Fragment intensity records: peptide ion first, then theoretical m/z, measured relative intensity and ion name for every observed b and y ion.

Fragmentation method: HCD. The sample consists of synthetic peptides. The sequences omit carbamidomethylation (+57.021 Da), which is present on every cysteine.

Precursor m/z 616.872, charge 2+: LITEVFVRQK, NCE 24
(147.113 m/z, 5) = y1
(227.175 m/z, 29) = b2
(275.171 m/z, 4) = y2
(328.223 m/z, 8) = b3
(388.742 m/z, 3) = y6^2
(431.272 m/z, 13) = y3
(453.264 m/z, 4) = y7^2
(457.266 m/z, 12) = b4
(503.788 m/z, 100) = y8^2
(530.341 m/z, 14) = y4
(543.819 m/z, 1) = b9^2
(556.334 m/z, 7) = b5
(560.330 m/z, 14) = y9^2
(677.409 m/z, 41) = y5
(703.403 m/z, 4) = b6
(776.478 m/z, 23) = y6
(802.471 m/z, 2) = b7
(905.520 m/z, 14) = y7
(958.572 m/z, 7) = b8
(1006.568 m/z, 72) = y8
(1086.631 m/z, 4) = b9
(1119.652 m/z, 1) = y9

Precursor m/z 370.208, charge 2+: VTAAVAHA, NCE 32
(201.123 m/z, 17) = b2
(227.114 m/z, 100) = y2
(270.150 m/z, 2) = y6^2
(298.151 m/z, 44) = y3
(320.674 m/z, 4) = y7^2
(343.198 m/z, 6) = b4
(397.219 m/z, 17) = y4
(468.257 m/z, 28) = y5
(539.294 m/z, 32) = y6
(640.341 m/z, 17) = y7

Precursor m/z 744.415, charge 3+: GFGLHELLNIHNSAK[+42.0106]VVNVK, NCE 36
(147.113 m/z, 100) = y1
(205.097 m/z, 24) = b2
(246.181 m/z, 22) = y2
(262.119 m/z, 46) = b3
(360.224 m/z, 38) = y3
(459.293 m/z, 25) = y4
(512.262 m/z, 26) = b5
(558.361 m/z, 11) = y5
(569.322 m/z, 21) = y10^2
(641.304 m/z, 35) = b6
(673.354 m/z, 24) = b12^2
(716.870 m/z, 23) = b13^2
(752.389 m/z, 25) = b14^2
(754.388 m/z, 23) = b7
(837.442 m/z, 60) = b15^2
(867.472 m/z, 34) = b8
(886.536 m/z, 21) = y8
(981.515 m/z, 39) = b9
(1000.579 m/z, 25) = y9
(1094.599 m/z, 36) = b10
(1137.637 m/z, 10) = y10

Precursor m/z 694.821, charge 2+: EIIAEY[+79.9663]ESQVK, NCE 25
(147.113 m/z, 6) = y1
(243.134 m/z, 48) = b2
(246.181 m/z, 2) = y2
(356.218 m/z, 13) = b3
(427.255 m/z, 2) = b4
(461.272 m/z, 8) = y4
(481.697 m/z, 9) = y7^2
(517.216 m/z, 40) = y8^2
(573.758 m/z, 46) = y9^2
(590.314 m/z, 9) = y5
(833.344 m/z, 29) = y6
(962.387 m/z, 45) = y7
(1033.424 m/z, 100) = y8
(1146.508 m/z, 38) = y9

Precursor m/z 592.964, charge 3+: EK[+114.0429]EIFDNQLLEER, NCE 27
(175.119 m/z, 8) = y1
(273.648 m/z, 3) = y4^2
(304.162 m/z, 17) = y2
(330.190 m/z, 2) = y5^2
(372.188 m/z, 7) = b2
(433.204 m/z, 36) = y3
(495.730 m/z, 7) = b7^2
(501.230 m/z, 5) = b3
(546.288 m/z, 100) = y4
(559.759 m/z, 9) = b8^2
(614.314 m/z, 8) = b4
(659.372 m/z, 57) = y5
(761.383 m/z, 9) = b5
(787.431 m/z, 7) = y6
(876.410 m/z, 8) = b6
(901.474 m/z, 4) = y7
(990.453 m/z, 4) = b7
(1016.501 m/z, 2) = y8
(1118.511 m/z, 10) = b8

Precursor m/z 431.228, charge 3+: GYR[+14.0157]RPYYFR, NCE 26
(175.119 m/z, 32) = y1
(221.092 m/z, 4) = b2
(243.129 m/z, 3) = y3^2
(274.159 m/z, 100) = b4^2
(322.187 m/z, 30) = y2
(373.187 m/z, 28) = y5^2
(391.209 m/z, 8) = b3
(404.217 m/z, 10) = b6^2
(451.238 m/z, 40) = y6^2
(485.251 m/z, 84) = y3
(485.748 m/z, 45) = b7^2
(547.310 m/z, 3) = b4
(559.283 m/z, 57) = b8^2
(648.314 m/z, 33) = y4
(745.367 m/z, 92) = y5

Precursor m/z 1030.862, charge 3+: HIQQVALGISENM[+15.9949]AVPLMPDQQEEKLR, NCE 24
(251.150 m/z, 20) = b2
(571.794 m/z, 20) = y9^2
(606.336 m/z, 20) = b5
(637.314 m/z, 10) = y10^2
(677.373 m/z, 20) = b6
(719.361 m/z, 50) = b13^2
(742.382 m/z, 70) = y12^2
(754.880 m/z, 20) = b14^2
(790.457 m/z, 30) = b7
(804.414 m/z, 10) = b15^2
(960.562 m/z, 40) = b9
(1022.496 m/z, 40) = y17^2
(1142.580 m/z, 50) = y9
(1273.620 m/z, 10) = y10
(1420.718 m/z, 10) = y25^2
(1483.757 m/z, 100) = y12
(1607.821 m/z, 30) = b15

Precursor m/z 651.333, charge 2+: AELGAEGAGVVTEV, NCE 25
(118.086 m/z, 39) = y1
(201.087 m/z, 60) = b2
(247.129 m/z, 46) = y2
(314.171 m/z, 21) = b3
(348.177 m/z, 89) = y3
(371.193 m/z, 21) = b4
(442.230 m/z, 27) = b5
(447.245 m/z, 33) = y4
(571.272 m/z, 37) = b6
(628.294 m/z, 15) = b7
(699.331 m/z, 46) = b8
(731.393 m/z, 20) = y8
(756.352 m/z, 31) = b9
(855.421 m/z, 100) = b10
(860.436 m/z, 13) = y9
(954.489 m/z, 77) = b11
(1055.537 m/z, 30) = b12
(1184.579 m/z, 19) = b13

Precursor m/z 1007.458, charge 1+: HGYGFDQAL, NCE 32
(132.102 m/z, 2) = y1
(195.088 m/z, 63) = b2
(331.198 m/z, 5) = y3
(358.151 m/z, 52) = b3
(415.172 m/z, 32) = b4
(446.225 m/z, 2) = y4
(562.241 m/z, 38) = b5
(677.268 m/z, 100) = b6
(805.326 m/z, 46) = b7
(813.378 m/z, 10) = y7
(870.399 m/z, 10) = y8
(876.363 m/z, 51) = b8